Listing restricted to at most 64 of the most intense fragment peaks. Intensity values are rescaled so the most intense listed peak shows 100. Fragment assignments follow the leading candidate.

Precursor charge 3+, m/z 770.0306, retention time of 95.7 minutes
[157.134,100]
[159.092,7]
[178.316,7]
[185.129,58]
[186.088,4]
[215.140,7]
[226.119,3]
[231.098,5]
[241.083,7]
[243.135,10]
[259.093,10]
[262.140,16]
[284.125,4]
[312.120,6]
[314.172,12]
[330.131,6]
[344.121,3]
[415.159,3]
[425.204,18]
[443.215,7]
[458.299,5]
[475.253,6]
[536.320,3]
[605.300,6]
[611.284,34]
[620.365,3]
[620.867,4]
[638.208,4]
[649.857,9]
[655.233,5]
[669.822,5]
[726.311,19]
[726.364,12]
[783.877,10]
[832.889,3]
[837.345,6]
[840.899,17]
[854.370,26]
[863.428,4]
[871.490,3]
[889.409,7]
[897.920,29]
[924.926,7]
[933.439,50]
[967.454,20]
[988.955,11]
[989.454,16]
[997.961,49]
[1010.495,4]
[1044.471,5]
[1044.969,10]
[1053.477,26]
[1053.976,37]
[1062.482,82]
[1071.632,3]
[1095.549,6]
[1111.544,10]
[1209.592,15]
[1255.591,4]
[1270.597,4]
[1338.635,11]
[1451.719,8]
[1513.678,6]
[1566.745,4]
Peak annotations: 157.134 [a2]; 1062.482 [y17++]; 185.129 [b2]; 933.439 [y15++]; 997.961 [y16++]; 1053.976 [y17-NH3++]; 611.284 [y4]; 897.920 [y14++]; 1053.477 [y17-H2O++]; 854.370 [y6]; 967.454 [y7]; 726.311 [y5]; 425.204 [y3]; 840.899 [y13++]; 989.454 [y16-NH3++]; 262.140 [y2]; 1209.592 [y9]; 314.172 [b3]; 726.364 [y11++]; 988.955 [y16-H2O++]; 1338.635 [y10]; 259.093 [internal-EE]; 783.877 [y12++]; 243.135 [internal-LE]; 1451.719 [y11]; 159.092 [W immonium]; 443.215 [b4]; 924.926 [y15-NH3++]; 241.083 [internal-EE-H2O]; 889.409 [y14-NH3++]; 215.140 [internal-LE-CO]; 837.345 [y6-NH3]; 1095.549 [y8]; 605.300 [y9++]; 330.131 [internal-EEA]; 312.120 [internal-EEA-H2O]; 669.822 [y10++]; 231.098 [internal-EE-CO]; 186.088 [internal-AN]; 1566.745 [y12]; 344.121 [internal-NND]; 415.159 [internal-ANND]
Ranking:
  ALEEANNDLENKIQDWYDK (confidence 0.99)
PTMs: none
Chemical formula: C100H150N26O37
Precursor error: +1.9 ppm
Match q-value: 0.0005
From protein: Keratin, type I cytoskeletal 9 (KRT9, P35527)
Measured neutral mass: 2307.070 Da
Stretches of unproven order: A1-L2, D18-K19

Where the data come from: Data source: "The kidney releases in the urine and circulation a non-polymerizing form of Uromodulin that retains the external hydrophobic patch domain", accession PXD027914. Biological source: Homo sapiens. Conditions of this sample: method: Orbitrap Fusion Lumos, trypsin digest, EThcD. Protease: trypsin. Fragmentation was done with HCD.